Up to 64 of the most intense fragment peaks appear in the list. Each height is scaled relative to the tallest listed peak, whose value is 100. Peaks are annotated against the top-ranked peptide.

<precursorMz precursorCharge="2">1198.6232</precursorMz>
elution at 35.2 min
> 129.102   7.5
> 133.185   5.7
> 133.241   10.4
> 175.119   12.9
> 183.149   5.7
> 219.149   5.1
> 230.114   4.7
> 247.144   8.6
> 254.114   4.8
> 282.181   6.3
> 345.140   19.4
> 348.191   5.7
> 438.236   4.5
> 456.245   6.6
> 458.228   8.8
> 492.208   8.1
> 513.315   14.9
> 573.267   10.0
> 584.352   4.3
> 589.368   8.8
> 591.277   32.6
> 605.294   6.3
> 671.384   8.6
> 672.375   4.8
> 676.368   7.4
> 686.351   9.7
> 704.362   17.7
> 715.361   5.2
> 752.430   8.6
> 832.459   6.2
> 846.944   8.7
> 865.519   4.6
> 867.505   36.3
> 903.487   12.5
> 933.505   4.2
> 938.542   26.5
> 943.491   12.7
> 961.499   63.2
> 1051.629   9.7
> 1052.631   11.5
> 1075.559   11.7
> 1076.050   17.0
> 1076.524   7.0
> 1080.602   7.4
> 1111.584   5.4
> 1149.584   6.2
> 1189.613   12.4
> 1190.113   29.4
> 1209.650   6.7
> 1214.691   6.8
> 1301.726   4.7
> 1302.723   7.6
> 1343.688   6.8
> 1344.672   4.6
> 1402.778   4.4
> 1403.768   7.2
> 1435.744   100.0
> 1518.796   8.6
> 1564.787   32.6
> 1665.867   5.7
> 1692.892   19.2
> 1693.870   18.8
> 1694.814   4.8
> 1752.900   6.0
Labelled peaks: y1 +R 175.119 | y5 589.368 | y6 +Y 752.430 | y7 +L 865.519 | y9 +NT 1080.602 | y10 +E 1209.650 | y12 +PE 1435.744 | y13 +E 1564.787 | y14 +K 1692.892 | y14^2 846.944 | y15^2 +I 903.487 | y18^2 +TQD 1075.559 | b2 +VF 247.144 | b3 +T 348.191 | b5 +QD 591.277 | b6 +I 704.362 | b7 +K 832.459 | b8 +E 961.499 | b5-H2O 573.267 | b6-H2O 686.351 | b8-H2O 943.491 | a2 219.149 | a6 676.368 | a8 933.505 | precursor-H2O^2 1189.613 | precursor-NH3^2 1190.113 | int TQ 230.114 | int TQD 345.140 | int TQDI 458.228 | int FTQD 492.208
ID: VFTQDIKEPEENTLYSTLLR
Certainty: 99%
Formula: C107H170N26O36
Monoisotopic mass: 2395.2271 Da
Share of listed intensity explained: 62%
Cleavages seen: 12 of 19
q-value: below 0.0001
Source protein: Disulfide bond chaperones of the HSP33 family-like protein (Amuc_1025, B2UQW6)
Residues: 104-123
Taxon: Akkermansia muciniphila
Apparently also in the isolation window: SSPIASTSFDTSYIAPVSAPAGLR, 2+, precursor 1198.10. Ions: b5 456.245 | y5 513.315 | y6 584.352 | y7 671.384 | y9 867.505 | y10 938.542 | y11 1051.629 | y12 1214.691 | y13 1301.726 | y14 1402.778

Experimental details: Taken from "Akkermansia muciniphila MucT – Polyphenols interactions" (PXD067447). Taxonomy: Akkermansia muciniphila ATCC BAA-835. Sample details: strain: MucT (ATCC BAA-835); material: cells; medium: basal medium; treatment: vehicle control; time: 21 h. Proteins were digested with trypsin. Fragmentation by HCD; spectra measured on Orbitrap Exploris 480.